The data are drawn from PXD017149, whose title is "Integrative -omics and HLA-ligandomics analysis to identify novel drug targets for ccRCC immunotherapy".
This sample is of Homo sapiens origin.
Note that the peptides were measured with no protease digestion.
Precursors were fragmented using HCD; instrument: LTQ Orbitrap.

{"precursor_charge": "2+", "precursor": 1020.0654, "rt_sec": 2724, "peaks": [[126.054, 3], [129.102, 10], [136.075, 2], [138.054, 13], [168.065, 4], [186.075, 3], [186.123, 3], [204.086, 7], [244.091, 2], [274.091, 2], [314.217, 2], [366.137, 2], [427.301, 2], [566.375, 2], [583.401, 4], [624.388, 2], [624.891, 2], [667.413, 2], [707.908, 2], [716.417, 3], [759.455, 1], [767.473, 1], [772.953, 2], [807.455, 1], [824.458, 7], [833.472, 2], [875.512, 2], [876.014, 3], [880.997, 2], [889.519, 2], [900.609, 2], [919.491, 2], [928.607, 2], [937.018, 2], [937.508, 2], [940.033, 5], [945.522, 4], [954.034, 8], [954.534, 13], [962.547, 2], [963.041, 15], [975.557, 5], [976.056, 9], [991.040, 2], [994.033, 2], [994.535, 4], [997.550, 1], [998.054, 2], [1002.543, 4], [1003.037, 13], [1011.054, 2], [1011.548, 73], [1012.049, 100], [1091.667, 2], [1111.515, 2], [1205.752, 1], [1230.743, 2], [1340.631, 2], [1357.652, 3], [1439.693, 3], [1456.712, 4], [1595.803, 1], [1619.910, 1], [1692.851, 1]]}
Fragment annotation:
  136.075 imm(Y)
  186.123 b2
  244.091 y2-H2O
  314.217 b3
  427.301 b4
  566.375 b5-NH3
  583.401 b5
  624.388 b10++
  624.891 b10++ isotope
  716.417 b12-NH3++
  772.953 b13-NH3++
  824.458 b14-NH3++
  880.997 b15-NH3++
  889.519 b15++
  900.609 a8
  928.607 b8
  945.522 b16-NH3++
  954.034 b16++
  954.534 b16++ isotope
  1011.054 p-H2O++
  1011.548 p-NH3++
  1012.049 p-NH3++ isotope
  1091.667 b9
  1111.515 y9
  1230.743 b10-NH3
  1340.631 y11-NH3
  1357.652 y11
  1439.693 y12-NH3
  1456.712 y12
  1595.803 y13-NH3
Best hit: GKKLRVFVYRNSLCIEN - 99%
Molecular formula: C91H151N27O24S | Bonds covered: 10 of 16 | Protein's organism: Homo sapiens | Observed mass: 2038.116 Da | Residues the ladder does not order: G1-K2, F7-V8, N11-I15